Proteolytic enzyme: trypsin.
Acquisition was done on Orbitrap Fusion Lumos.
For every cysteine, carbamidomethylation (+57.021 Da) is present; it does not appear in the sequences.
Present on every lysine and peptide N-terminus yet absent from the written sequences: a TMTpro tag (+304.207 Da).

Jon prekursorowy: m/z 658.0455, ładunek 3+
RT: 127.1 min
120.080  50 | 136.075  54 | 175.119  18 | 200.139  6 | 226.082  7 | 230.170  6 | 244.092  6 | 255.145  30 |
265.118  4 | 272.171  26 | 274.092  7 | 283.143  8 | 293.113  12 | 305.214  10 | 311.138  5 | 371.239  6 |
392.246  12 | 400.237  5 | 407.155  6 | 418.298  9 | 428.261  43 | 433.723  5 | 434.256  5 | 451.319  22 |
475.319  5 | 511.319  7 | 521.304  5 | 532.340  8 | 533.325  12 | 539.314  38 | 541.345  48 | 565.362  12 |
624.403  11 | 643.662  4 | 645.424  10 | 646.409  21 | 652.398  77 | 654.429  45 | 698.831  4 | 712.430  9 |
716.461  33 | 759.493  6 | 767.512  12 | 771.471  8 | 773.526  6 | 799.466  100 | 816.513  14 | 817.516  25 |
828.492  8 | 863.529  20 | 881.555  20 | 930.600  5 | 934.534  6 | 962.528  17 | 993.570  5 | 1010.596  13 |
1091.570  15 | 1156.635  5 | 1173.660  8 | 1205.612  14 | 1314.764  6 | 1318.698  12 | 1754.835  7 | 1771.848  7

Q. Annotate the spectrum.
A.
y1	175.119
y2	272.171
y3	371.239
y4	428.261
y5	541.345
y6	654.429
y7	767.512
y8	881.555
y9	1010.596
y10	1173.660
b1	392.246
b2	539.314
b3	652.398
b4	799.466
b5	962.528
b6	1091.570
b7	1205.612
b8	1318.698
y2-NH3	255.145
y9-NH3	993.570
y10-NH3	1156.635
b2-H2O	521.304
a2	511.319
a3	624.403
a4	771.471
a5	934.534
int(EN-H2O)	226.082
int(EN)	244.092
int(YE-CO)	265.118
int(FY-CO)	283.143
int(YE)	293.113
int(FY)	311.138
int(YEN)	407.155
immonium F	120.080
immonium Y	136.075
tag ion	305.214

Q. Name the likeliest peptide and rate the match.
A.
* SFIFYENLLLGVPR [99%]

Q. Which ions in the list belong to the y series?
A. y1, y2, y3, y4, y5, y6, y7, y8, y9 and y10.

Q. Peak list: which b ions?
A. b1, b2, b3, b4, b5, b6, b7 and b8.

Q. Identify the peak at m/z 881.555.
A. m/z: 881.555 | Ion: y8 | Description: the last 8 residues (NLLLGVPR), charge 1+